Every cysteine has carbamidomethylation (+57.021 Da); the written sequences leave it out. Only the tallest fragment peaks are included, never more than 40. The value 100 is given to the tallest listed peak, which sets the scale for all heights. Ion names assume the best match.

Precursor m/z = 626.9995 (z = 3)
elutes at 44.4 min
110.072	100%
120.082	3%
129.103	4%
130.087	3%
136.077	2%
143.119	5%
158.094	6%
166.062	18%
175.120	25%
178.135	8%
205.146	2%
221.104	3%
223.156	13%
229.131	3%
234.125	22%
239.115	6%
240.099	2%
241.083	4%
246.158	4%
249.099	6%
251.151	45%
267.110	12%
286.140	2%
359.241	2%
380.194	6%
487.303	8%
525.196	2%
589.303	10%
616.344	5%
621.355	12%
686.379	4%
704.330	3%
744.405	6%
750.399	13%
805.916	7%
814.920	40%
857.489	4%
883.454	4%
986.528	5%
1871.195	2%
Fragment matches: 175.120 y1 +R, 246.158 y2 +A, 359.241 y3 +L, 487.303 y4 +Q, 616.344 y5 +E, 744.405 y6 +Q, 857.489 y7 +L, 986.528 y8 +E, 621.355 y10^2+ +VR, 750.399 y12^2+ +EE, 814.920 y13^2+ +E, 883.454 y14^2+ +H, 589.303 y14^3+, 251.151 b2 +IH, 380.194 b3 +E, 158.094 y1-NH3, 229.131 y2-NH3, 805.916 y13-H2O^2+, 223.156 a2, 239.115 internal-HE-CO, 249.099 internal-HE-H2O, 267.110 internal-HE, 525.196 internal-HEEE, 110.072 imm H
Best hit: IHEEEVRELQEQLAR
Chance of being right: 0.99
Other possibilities: none found
Mass error: +9.1 ppm | Intensity explained: 80% | Bonds covered: 12 of 14 | Organism: Homo sapiens | Order not shown by the fragments: V6-R7

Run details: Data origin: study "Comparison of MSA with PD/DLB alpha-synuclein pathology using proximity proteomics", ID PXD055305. Material from Homo sapiens was analysed. The enzyme used for digestion was trypsin. How were the spectra acquired? On Orbitrap Fusion, using HCD.